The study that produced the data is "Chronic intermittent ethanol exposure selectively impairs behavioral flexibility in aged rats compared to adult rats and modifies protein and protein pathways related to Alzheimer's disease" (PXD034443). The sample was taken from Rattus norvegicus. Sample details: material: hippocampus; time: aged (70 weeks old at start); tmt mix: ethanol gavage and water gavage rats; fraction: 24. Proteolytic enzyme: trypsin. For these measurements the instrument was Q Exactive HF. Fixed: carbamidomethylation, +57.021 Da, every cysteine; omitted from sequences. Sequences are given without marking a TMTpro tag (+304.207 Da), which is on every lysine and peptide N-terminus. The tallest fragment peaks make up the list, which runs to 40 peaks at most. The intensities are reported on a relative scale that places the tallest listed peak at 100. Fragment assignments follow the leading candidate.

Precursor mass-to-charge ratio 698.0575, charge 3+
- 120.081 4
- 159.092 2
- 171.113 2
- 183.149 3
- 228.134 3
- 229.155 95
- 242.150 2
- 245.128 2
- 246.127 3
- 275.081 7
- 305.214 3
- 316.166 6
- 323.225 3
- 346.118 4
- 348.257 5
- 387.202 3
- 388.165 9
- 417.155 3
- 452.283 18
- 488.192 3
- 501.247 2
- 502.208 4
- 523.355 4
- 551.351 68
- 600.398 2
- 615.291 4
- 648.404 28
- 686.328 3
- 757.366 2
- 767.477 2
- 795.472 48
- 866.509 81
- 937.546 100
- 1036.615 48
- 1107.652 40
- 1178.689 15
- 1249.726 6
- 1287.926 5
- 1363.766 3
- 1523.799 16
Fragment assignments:
229.155 → y2
452.283 → b1
551.351 → b2
648.404 → b3
795.472 → b4
866.509 → b5
937.546 → b6
1036.615 → b7
1107.652 → b8
1178.689 → b9
1249.726 → b10
1363.766 → b11
1523.799 → b12
523.355 → a2
767.477 → a4
171.113 → int(AV)
228.134 → int(IN)
242.150 → int(AAV)
245.128 → int(PF)
275.081 → int(NC)
316.166 → int(PFA)
346.118 → int(ANC)
387.202 → int(PFAA)
388.165 → int(NCI)
417.155 → int(AANC)
501.247 → int(CINI)
502.208 → int(NCIN)
120.081 → imm(F)
305.214 → cleaved tag
Proposed sequence: FVPFAAVAAANCINIPL
Chance of being right: 0.99
Modifications: only the fixed ones | Precursor neutral mass: 2091.151 Da | Peptide ends: one end was not made by the enzyme